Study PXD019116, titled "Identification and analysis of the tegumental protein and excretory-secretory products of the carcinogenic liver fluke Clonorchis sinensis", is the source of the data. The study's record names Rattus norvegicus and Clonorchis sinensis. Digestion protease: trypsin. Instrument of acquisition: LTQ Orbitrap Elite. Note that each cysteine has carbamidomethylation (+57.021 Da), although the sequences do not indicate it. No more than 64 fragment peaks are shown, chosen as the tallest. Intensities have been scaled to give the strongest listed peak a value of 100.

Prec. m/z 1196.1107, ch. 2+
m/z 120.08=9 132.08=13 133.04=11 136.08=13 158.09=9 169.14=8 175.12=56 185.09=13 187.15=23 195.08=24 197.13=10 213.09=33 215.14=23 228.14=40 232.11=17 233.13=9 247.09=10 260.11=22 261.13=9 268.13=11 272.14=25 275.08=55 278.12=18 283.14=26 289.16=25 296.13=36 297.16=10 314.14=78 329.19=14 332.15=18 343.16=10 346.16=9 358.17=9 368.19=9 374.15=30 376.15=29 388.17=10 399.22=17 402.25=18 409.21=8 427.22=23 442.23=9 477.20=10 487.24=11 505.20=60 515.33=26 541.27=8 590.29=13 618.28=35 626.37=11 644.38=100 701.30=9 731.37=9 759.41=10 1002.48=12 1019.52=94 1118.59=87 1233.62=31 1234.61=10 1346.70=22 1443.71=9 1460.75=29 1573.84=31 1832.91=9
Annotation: 133.04 = imm. C(cam) | 136.08 = imm. Y | 158.09 = y(1)-NH3 | 169.14 = int VP-CO | 175.12 = y(1) | 187.15 = int TI-CO | 197.13 = int VP | 213.09 = b(2)-H2O | 215.14 = int TI | 228.14 = int IN | 232.11 = int CV-CO | 233.13 = int PY-CO | 247.09 = int NC-CO | 260.11 = int CV | 261.13 = int PY | 272.14 = y(2)-NH3 | 275.08 = int NC | 289.16 = y(2) | 314.14 = b(3)-H2O | 329.19 = int TIN | 332.15 = b(3) | 343.16 = int NLD | 374.15 = int NCV | 376.15 = int PYD | 388.17 = int INC | 402.25 = y(3) | 427.22 = b(4)-H2O | 487.24 = int INCV | 505.20 = int PYDE | 515.33 = y(4) | 541.27 = b(5)-H2O | 618.28 = int PYDEI | 626.37 = y(5)-H2O | 644.38 = y(5) | 701.30 = b(6)-H2O | 731.37 = int PYDEII | 759.41 = y(6) | 1019.52 = y(8) | 1118.59 = y(9) | 1233.62 = y(10) | 1346.70 = y(11) | 1460.75 = y(12) | 1573.84 = y(13)
Candidate: ETTINCVINLDVPYDEIINR
Assignment confidence: confident, 99%
Molecular formula: C103H167N27O36S
Explained intensity: 81%
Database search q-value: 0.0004
Neutral mass: 2390.207 Da
Stretches of unproven order: E1-T3, I4-V7, P13-Y14